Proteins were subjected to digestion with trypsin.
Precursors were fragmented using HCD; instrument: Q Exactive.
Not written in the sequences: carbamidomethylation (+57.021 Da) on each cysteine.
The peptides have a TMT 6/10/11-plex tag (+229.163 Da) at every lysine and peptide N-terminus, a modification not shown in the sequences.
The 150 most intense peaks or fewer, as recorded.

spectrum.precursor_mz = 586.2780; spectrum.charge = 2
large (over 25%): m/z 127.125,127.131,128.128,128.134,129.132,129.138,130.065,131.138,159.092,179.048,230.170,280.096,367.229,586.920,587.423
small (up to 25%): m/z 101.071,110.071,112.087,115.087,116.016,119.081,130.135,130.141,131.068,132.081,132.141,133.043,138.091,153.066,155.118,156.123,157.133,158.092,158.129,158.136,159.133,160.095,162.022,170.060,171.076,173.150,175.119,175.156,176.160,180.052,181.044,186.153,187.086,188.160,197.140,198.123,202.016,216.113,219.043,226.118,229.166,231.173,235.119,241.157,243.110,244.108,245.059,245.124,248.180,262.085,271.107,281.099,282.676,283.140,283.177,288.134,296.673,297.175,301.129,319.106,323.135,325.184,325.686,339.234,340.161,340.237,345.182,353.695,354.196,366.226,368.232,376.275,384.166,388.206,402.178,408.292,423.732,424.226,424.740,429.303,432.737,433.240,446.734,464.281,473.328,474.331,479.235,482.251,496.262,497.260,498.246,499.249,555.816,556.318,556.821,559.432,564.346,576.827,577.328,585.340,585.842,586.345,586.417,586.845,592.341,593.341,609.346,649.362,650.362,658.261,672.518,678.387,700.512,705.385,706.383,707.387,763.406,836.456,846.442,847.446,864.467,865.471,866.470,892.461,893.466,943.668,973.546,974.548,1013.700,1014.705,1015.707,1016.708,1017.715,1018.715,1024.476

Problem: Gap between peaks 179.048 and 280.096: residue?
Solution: Taking the difference yields 101.048, in agreement with threonine (T), residue mass 101.048.

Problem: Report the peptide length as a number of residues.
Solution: A total of 8 residues.

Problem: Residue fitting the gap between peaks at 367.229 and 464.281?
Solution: gap=97.052; residue=proline (P); residue mass=97.053

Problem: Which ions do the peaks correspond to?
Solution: 101.07 imm. Q | 110.07 imm. H | 127.13 reporter ion | 127.13 reporter ion | 128.13 reporter ion | 128.13 reporter ion | 129.13 reporter ion | 129.14 reporter ion | 130.14 reporter ion | 130.14 reporter ion | 131.14 reporter ion | 132.14 reporter ion M+1 | 133.04 imm. C(cam) | 159.09 imm. W | 160.10 imm. W M+1 | 179.05 y1 | 180.05 y1 M+1 | 198.12 internal PQ-CO | 216.11 internal GW-CO | 226.12 internal PQ | 230.17 whole tag | 231.17 whole tag M+1 | 243.11 internal QGG | 244.11 internal GW | 262.09 y2-H2O | 280.10 y2 | 281.10 y2 M+1 | 283.14 internal PQG | 288.13 internal WT | 301.13 internal GGW | 325.18 b4^2 | 325.69 b4^2 M+1 | 339.23 a1 | 340.16 internal PQGG | 340.24 a1 M+1 | 345.18 b5-NH3^2 | 353.70 b5^2 | 354.20 b5^2 M+1 | 367.23 b1 | 368.23 b1 M+1 | 402.18 internal GGWT | 446.73 b6^2 | 464.28 b2 | 497.26 b7^2 | 564.35 a3 | 592.34 b3 | 593.34 b3 M+1 | 649.36 b4 | 650.36 b4 M+1 | 678.39 a5 | 706.38 b5 | 707.39 b5 M+1 | 864.47 a6 | 865.47 a6 M+1 | 866.47 a6 M+2 | 892.46 b6 | 893.47 b6 M+1

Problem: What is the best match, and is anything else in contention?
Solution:
* HPQGGWTC (confident)